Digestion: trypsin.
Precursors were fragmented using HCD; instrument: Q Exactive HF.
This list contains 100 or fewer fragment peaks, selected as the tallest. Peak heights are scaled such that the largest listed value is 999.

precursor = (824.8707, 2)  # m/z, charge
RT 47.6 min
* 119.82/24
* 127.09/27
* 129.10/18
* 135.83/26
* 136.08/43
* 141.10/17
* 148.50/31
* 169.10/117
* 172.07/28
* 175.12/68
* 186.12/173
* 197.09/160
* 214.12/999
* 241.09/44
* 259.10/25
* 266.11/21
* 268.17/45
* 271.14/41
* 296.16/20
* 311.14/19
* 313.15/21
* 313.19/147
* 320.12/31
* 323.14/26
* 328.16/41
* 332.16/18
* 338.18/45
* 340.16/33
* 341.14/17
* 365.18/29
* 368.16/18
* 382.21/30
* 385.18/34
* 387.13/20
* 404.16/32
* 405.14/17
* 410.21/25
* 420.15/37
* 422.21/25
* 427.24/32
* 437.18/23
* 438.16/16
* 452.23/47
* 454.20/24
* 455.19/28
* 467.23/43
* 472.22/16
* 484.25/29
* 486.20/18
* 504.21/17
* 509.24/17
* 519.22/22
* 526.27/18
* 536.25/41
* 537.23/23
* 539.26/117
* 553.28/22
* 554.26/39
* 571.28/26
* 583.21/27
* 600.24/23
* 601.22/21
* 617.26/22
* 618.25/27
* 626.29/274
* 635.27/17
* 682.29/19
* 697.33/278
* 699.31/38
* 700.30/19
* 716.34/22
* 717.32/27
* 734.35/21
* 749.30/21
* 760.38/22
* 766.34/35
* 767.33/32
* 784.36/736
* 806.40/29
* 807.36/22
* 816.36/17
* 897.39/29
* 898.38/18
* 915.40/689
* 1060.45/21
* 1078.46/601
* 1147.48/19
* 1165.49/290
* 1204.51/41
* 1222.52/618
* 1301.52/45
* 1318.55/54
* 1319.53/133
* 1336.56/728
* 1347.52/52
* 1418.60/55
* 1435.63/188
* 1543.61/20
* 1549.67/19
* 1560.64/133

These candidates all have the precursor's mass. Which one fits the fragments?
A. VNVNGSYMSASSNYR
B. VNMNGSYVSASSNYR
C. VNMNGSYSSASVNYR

Option A, VNVNGSYMSASSNYR.

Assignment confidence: 99%
Peak identities: 214.12 -> b2 | 784.36 -> y7 | 1336.56 -> y12 | 915.40 -> y8 | 1222.52 -> y11 | 1078.46 -> y9 | 1165.49 -> y10 | 697.33 -> y6 | 626.29 -> y5 | 1435.63 -> y13 | 186.12 -> a2 | 197.09 -> b2-NH3 | 313.19 -> b3 | 1319.53 -> y12-NH3 | 539.26 -> y4 | 175.12 -> y1 | 1418.60 -> y13-NH3 | 1318.55 -> y12-H2O | 452.23 -> y3 | 338.18 -> y2 | 241.09 -> internal NGS-H2O | 467.23 -> b5-NH3 | 136.08 -> Y immonium | 271.14 -> internal VNG | 328.16 -> internal NVN | 1204.51 -> y11-H2O | 554.26 -> b6-NH3 | 766.34 -> y7-H2O | 385.18 -> internal NVNG | 767.33 -> y7-NH3 | 897.39 -> y8-H2O | 484.25 -> b5 | 172.07 -> internal NG | 717.32 -> b7-NH3 | 571.28 -> b6 | 259.10 -> internal NGS | 716.34 -> b7-H2O | 734.35 -> b7 | 1060.45 -> y9-H2O | 296.16 -> b3-NH3 | 1147.48 -> y10-H2O | 1549.67 -> y14 | 898.38 -> y8-NH3 | 816.36 -> precursor-NH3 2+